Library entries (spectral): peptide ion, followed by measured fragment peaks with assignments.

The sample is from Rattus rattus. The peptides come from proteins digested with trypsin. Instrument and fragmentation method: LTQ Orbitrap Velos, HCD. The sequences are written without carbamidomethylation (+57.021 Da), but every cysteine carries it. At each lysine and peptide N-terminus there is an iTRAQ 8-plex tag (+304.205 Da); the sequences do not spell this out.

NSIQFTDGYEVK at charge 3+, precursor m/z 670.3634
[101.071, 11] (imm(Q)),
[136.076, 100] (imm(Y)),
[141.094, 8],
[143.101, 8],
[145.108, 8],
[147.109, 8],
[183.113, 7] (int(SI-H2O)),
[193.097, 20] (int(GY-CO)),
[201.124, 7] (int(SI)),
[201.184, 39],
[203.184, 22],
[205.190, 9],
[215.121, 6],
[217.082, 9] (int(TD)),
[219.194, 25],
[221.091, 7] (int(GY)),
[221.194, 13],
[231.112, 11],
[233.132, 6],
[244.640, 6],
[274.103, 9] (int(TDG)),
[293.113, 9] (int(YE)),
[305.210, 8] (cleaved tag),
[419.253, 49] (b1),
[445.120, 17],
[451.315, 70] (y1),
[478.290, 18] (a2),
[488.274, 44] (b2-H2O),
[506.285, 82] (b2),
[550.383, 32] (y2),
[573.361, 6],
[591.374, 16] (a3),
[601.358, 25] (b3-H2O),
[619.369, 41] (b3),
[636.395, 7],
[661.415, 7] (y3-H2O),
[679.427, 11] (y3),
[719.428, 7] (a4),
[747.427, 58] (b4),
[894.495, 9] (b5)
Match confidence: high

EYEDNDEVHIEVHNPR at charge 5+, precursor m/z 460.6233
[102.055, 24] (imm(E)),
[110.071, 33] (imm(H)),
[136.076, 100] (imm(Y)),
[153.108, 67],
[175.119, 7] (y1),
[181.060, 5],
[185.056, 5],
[201.184, 5],
[202.086, 5] (int(DN-CO)),
[223.156, 10] (int(HI-CO)),
[230.077, 7] (int(DN)),
[237.135, 8] (int(VH)),
[245.077, 5] (int(ED)),
[247.108, 10],
[251.150, 6] (int(HI)),
[262.140, 7] (y4++),
[265.118, 15],
[272.172, 18] (y2),
[305.210, 5] (cleaved tag),
[348.167, 4] (int(EVH-H2O)),
[366.177, 5] (int(EVH)),
[369.188, 6] (y3-NH3),
[386.215, 16] (y3),
[429.088, 7],
[432.738, 5] (y7++),
[434.252, 47] (b1),
[439.109, 4],
[445.120, 43],
[456.137, 4],
[479.261, 4] (int(EVHI)),
[501.267, 19] (y8++),
[523.274, 19] (y4),
[550.804, 4] (y9++),
[551.306, 4] (y9++ 13C),
[597.316, 7] (b2),
[606.319, 5] (y10-H2O++),
[622.342, 17] (y5),
[751.385, 37] (y6),
[864.468, 26] (y7),
[1001.525, 13] (y8)
Match confidence: high